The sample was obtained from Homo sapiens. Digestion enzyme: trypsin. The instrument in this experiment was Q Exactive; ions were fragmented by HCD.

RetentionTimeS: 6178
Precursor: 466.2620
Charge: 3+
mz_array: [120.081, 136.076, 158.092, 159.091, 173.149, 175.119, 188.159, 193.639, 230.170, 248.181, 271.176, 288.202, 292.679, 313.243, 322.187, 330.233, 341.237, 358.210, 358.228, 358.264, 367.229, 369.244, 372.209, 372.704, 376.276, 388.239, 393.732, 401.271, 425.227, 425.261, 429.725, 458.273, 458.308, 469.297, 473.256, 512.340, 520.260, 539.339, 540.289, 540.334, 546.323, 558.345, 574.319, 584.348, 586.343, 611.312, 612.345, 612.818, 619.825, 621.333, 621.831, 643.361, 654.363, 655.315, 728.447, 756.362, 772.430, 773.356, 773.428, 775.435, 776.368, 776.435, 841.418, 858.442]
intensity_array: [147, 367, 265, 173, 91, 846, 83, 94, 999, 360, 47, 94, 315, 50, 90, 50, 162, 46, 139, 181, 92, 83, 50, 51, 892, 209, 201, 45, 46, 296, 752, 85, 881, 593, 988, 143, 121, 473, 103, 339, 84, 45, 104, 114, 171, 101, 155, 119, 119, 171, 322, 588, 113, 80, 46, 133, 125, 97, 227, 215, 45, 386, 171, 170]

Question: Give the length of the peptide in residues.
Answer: Peptide length = 7 residues.

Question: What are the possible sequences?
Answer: (tmt)-RGWNDYK(tmt)
P(correct): 0.95
Lower-ranked matches: none found

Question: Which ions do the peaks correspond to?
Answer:
- y1, 376.276
- y2, 539.339
- y3, 654.363
- b1++, 193.639
- b4++, 372.209
- b5, 858.442
- b5++, 429.725
- y1-H2O, 358.264
- b3-NH3, 612.345
- b5-NH3, 841.418
- immonium Y, 136.076
- immonium W, 159.091
- intact tag, 230.170